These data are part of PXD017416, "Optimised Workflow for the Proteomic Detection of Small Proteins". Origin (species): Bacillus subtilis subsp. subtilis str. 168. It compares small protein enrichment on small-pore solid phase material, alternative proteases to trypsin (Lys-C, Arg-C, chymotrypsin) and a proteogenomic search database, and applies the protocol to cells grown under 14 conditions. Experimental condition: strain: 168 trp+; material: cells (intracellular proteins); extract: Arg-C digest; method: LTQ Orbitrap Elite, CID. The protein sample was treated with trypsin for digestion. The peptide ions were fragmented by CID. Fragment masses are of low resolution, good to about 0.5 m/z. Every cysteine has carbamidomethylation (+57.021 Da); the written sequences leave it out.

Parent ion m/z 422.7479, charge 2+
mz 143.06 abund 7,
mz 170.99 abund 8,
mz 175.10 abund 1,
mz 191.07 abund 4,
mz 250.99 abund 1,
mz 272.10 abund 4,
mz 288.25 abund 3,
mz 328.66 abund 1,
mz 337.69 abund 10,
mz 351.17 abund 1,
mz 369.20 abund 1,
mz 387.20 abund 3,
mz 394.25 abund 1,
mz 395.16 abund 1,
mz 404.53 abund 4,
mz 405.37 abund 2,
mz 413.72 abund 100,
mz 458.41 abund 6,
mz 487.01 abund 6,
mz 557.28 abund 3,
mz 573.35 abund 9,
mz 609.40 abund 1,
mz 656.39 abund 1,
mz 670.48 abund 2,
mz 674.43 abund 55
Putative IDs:
1. GITDGLLR | 0.95
PTMs: none; Formula: C36H65N11O12; Mass error: -0.2 ppm; Intensity explained: 90%; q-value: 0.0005; Neutral mass: 843.481 Da; Stretches of unproven order: G1-I2, G5-L6
Peak assignments: prec-H2O++ (413.72), y6+ (674.43), y6++ (337.69), y5+ (573.35), b2+ (170.99), a2+ (143.06), y4+ (458.41), b3+ (272.10), y2+ (288.25), b4+ (387.20), b6+ (557.28), b7+ (670.48), b4-H2O+ (369.20), y1+ (175.10), y6-H2O+ (656.39)